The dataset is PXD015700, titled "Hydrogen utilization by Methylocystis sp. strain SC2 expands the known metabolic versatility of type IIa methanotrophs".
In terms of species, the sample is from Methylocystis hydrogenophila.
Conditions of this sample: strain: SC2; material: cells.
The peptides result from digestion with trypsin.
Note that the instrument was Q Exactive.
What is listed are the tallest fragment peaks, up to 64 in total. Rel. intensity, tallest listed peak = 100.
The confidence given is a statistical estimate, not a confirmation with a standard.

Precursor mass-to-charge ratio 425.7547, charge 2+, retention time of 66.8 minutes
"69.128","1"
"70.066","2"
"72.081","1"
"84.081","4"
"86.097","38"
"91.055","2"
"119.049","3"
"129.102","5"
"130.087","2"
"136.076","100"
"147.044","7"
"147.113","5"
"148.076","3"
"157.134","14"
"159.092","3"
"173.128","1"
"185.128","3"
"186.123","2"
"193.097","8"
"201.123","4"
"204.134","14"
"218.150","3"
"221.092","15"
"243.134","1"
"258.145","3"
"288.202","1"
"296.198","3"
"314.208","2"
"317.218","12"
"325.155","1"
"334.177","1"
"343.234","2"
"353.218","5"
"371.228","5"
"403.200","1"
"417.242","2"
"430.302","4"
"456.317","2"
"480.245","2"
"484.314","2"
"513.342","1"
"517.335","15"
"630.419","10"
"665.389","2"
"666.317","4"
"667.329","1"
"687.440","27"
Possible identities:
1. YGLSLLGK (prob. 0.99)
PTMs: none | Elemental formula: C40H67N9O11 | Theoretical neutral mass: 849.4960 Da | Precursor error: -1.4 ppm | Matched intensity: 81% | Cleavages seen: 7 of 7
Identified fragments:
y1: 147.113
y2: 204.134
y3: 317.218
y4: 430.302
y5: 517.335
y6: 630.419
y7: 687.440
b2: 221.092
b3: 334.177
y1-H2O: 129.102
y1-NH3: 130.087
y2-H2O: 186.123
b4-H2O: 403.200
a2: 193.097
prec-NH3(2+): 417.242
LS-CO internal: 173.128
LS internal: 201.123
GLS internal: 258.145
LSL-H2O internal: 296.198
LSL internal: 314.208
GLSL internal: 371.228
imm(K-NH3): 84.081
imm(L/I): 86.097
imm(Y): 136.076